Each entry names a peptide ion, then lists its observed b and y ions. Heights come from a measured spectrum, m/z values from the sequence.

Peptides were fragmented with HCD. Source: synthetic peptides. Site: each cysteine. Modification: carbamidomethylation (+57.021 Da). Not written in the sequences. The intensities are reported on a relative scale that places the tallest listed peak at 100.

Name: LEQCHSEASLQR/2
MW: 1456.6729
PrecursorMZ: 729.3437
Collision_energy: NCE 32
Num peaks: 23
175.119 18 y1
243.134 20 b2
303.178 8 y2
371.193 19 b3
416.262 7 y3
464.236 24 y8²⁺
503.294 20 y4
531.223 9 b4
544.251 26 y9²⁺
574.331 32 y5
608.280 28 y10²⁺
668.282 14 b5
672.802 26 y11²⁺
703.373 30 y6
755.314 11 b6
790.405 100 y7
884.357 9 b7
927.464 74 y8
955.394 7 b8
1042.426 4 b9
1087.495 47 y9
1215.553 16 y10
1283.568 4 b11

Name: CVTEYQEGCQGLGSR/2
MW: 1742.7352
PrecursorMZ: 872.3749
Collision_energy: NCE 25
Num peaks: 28
175.119 7 y1
260.106 68 b2
262.151 8 y2
319.172 49 y3
361.154 42 b3
432.257 10 y4
489.278 35 y5
490.197 43 b4
546.249 3 y10²⁺
617.337 19 y6
627.780 11 y11²⁺
653.260 22 b5
742.825 22 y13²⁺
777.367 17 y7
781.319 14 b6
792.360 2 y14²⁺
834.389 100 y8
910.361 17 b7
963.431 88 y9
967.383 3 b8
1091.490 94 y10
1127.413 4 b9
1254.553 94 y11
1312.493 5 b11
1383.596 45 y12
1425.577 7 b12
1482.599 1 b13
1484.643 93 y13

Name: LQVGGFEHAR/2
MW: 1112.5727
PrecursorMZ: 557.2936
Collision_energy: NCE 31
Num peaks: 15
175.119 9 y1
242.150 55 b2
246.156 3 y2
341.218 4 b3
358.677 3 y6²⁺
383.215 9 y3
387.188 9 y7²⁺
436.722 8 y8²⁺
500.752 2 y9²⁺
512.258 5 y4
659.326 4 y5
716.347 13 y6
773.369 69 y7
872.437 100 y8
1000.496 1 y9

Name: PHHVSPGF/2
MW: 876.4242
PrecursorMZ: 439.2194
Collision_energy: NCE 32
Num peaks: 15
166.086 49 y1
223.108 15 y2
235.119 59 b2
236.127 7 b4²⁺
279.643 20 b5²⁺
320.160 100 y3
328.169 13 b6²⁺
356.680 5 b7²⁺
372.178 50 b3
407.193 16 y4
471.246 12 b4
558.278 42 b5
643.320 1 y6
712.353 15 b7
780.379 3 y7

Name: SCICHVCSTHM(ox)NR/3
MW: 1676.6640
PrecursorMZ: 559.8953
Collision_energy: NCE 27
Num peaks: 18
248.070 46 b2
287.132 6 y4²⁺
289.162 2 y2
337.656 2 y5²⁺
361.154 8 b3
436.197 3 y3
461.187 7 y7²⁺
510.721 12 y8²⁺
573.256 8 y4
579.251 34 y9²⁺
658.244 5 b5
659.266 71 y10²⁺
674.304 2 y5
715.808 100 y11²⁺
761.336 3 y6
795.823 9 y12²⁺
921.367 11 y7
1020.435 5 y8

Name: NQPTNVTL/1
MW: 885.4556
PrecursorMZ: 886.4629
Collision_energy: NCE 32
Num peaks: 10
233.150 12 y2
243.109 68 b2
340.162 14 b3
441.209 8 b4
446.261 4 y4
547.309 4 y5
555.252 13 b5
644.361 100 y6
654.321 52 b6
755.368 9 b7

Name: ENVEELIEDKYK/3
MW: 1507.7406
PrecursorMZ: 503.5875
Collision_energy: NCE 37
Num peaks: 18
147.113 26 y1
244.093 21 b2
277.153 4 y4²⁺
310.176 39 y2
343.161 7 b3
398.216 15 y6²⁺
438.271 34 y3
454.758 9 y7²⁺
472.204 5 b4
553.298 38 y4
583.801 4 y9²⁺
601.246 4 b5
682.341 100 y5
714.330 2 b6
795.425 56 y6
908.509 22 y7
1037.551 8 y8
1166.594 5 y9

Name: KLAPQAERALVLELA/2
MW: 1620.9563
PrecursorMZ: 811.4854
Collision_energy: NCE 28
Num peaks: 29
203.139 17 y2
242.186 7 b2
313.223 33 b3
332.182 4 y3
445.266 4 y4
538.335 1 b5
539.822 10 b10²⁺
544.334 1 y5
589.356 30 b11²⁺
609.372 2 b6
645.898 33 b12²⁺
655.377 5 y12²⁺
690.896 2 y13²⁺
710.420 100 b13²⁺
738.414 2 b7
766.962 69 b14²⁺
884.556 2 y8
894.516 1 b8
965.553 1 b9
1013.599 2 y9
1078.637 4 b10
1084.636 3 y10
1177.705 8 b11
1212.695 2 y11
1290.789 5 b12
1309.747 34 y12
1380.785 11 y13
1419.832 4 b13
1493.869 3 y14

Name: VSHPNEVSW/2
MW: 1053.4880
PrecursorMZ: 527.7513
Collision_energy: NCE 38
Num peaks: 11
187.108 3 b2
205.097 100 y1
268.135 1 b5²⁺
292.129 75 y2
324.167 56 b3
332.656 4 b6²⁺
421.219 1 b4
535.262 11 b5
664.305 76 b6
763.373 20 b7
850.405 11 b8

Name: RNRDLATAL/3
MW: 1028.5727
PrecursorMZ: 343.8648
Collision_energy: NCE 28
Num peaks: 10
132.102 67 y1
203.139 9 y2
214.130 1 b3²⁺
271.643 60 b4²⁺
328.185 14 b5²⁺
363.704 28 b6²⁺
414.228 100 b7²⁺
449.746 47 b8²⁺
726.401 2 b6
827.448 6 b7

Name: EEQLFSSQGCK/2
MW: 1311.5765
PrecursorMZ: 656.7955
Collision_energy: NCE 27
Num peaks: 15
147.113 5 y1
259.092 8 b2
307.143 5 y2
364.165 15 y3
387.151 26 b3
407.182 4 y7²⁺
492.223 6 y4
500.235 8 b4
527.753 4 y9²⁺
579.255 23 y5
647.304 5 b5
666.288 90 y6
813.356 100 y7
926.440 37 y8
1054.499 13 y9

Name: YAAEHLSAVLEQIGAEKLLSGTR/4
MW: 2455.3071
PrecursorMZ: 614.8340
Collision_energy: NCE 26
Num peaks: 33
235.108 28 b2
382.228 6 y11³⁺
386.685 6 b7²⁺
420.220 21 y4
422.203 6 b8²⁺
471.738 9 b9²⁺
487.785 9 y9²⁺
516.296 100 y10²⁺
528.280 9 b10²⁺
533.304 17 y5
572.246 9 b5
572.838 72 y11²⁺
592.801 17 b11²⁺
636.867 60 y12²⁺
646.388 15 y6
656.830 17 b12²⁺
674.716 13 y19³⁺
701.388 100 y13²⁺
717.730 13 y20³⁺
741.409 79 y21³⁺
757.930 94 y14²⁺
765.089 51 y22³⁺
772.362 9 b7
807.465 17 y15²⁺
842.983 13 y16²⁺
886.499 32 y17²⁺
903.526 9 y8
942.468 53 b9
962.512 11 b18²⁺
1031.584 13 y10
1055.552 21 b10
1184.595 11 b11
1312.653 9 b12

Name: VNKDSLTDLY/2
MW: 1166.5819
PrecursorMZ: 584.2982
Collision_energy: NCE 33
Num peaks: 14
182.081 100 y1
214.119 6 b2
295.165 13 y2
329.182 3 b6²⁺
342.214 2 b3
437.219 11 b8²⁺
457.241 8 b4
544.273 5 b5
657.357 9 b6
758.404 5 b7
873.431 41 b8
954.478 4 y8
986.515 5 b9
1068.521 3 y9